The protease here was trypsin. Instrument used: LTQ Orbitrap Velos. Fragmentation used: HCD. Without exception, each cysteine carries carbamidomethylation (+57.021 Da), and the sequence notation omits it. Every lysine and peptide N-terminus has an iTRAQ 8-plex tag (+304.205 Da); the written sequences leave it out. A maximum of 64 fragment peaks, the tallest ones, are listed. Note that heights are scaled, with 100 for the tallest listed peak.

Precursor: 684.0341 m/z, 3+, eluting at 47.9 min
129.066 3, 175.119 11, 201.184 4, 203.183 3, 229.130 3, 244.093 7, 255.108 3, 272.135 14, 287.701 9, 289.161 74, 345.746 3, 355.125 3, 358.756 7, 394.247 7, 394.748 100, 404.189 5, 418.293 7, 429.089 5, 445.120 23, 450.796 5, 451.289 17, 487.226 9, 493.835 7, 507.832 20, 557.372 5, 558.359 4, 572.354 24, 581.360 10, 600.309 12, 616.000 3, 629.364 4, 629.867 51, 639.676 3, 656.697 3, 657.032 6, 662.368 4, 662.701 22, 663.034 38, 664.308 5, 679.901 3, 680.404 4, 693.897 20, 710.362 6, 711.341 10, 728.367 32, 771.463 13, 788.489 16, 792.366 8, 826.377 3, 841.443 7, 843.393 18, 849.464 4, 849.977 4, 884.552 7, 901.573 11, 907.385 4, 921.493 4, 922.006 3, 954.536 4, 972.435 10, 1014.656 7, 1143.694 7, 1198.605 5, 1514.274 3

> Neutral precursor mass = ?
Neutral mass = 3 × (m/z − 1.00728) = 2049.080 Da.

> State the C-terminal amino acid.
R, that is, arginine.

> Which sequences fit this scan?
IRVDILEN[Deamidated]QLM[Oxidation]DNR [firm]

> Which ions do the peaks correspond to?
* 175.119 = y1
* 289.161 = y2
* 404.189 = y3
* 664.308 = y5
* 792.366 = y6
* 907.385 = y7
* 418.293 = b1
* 287.701 = b2++
* 788.489 = b4
* 394.748 = b4++
* 901.573 = b5
* 451.289 = b5++
* 1014.656 = b6
* 507.832 = b6++
* 1143.694 = b7
* 572.354 = b7++
* 629.867 = b8++
* 693.897 = b9++
* 272.135 = y2-NH3
* 487.226 = y4-CH4SO
* 600.309 = y5-CH4SO
* 728.367 = y6-CH4SO
* 843.393 = y7-CH4SO
* 972.435 = y8-CH4SO
* 1198.605 = y10-CH4SO
* 557.372 = b2-NH3
* 771.463 = b4-NH3
* 884.552 = b5-NH3
* 662.701 = precursor-CH4SO+++
* 244.093 = int N[Deamidated]Q
* 663.034 = precursor-CH4SO+++ iso1

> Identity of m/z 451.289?
The ion b5++ accounts for m/z 451.289: the first 5 residues (IRVDI), charge 2+.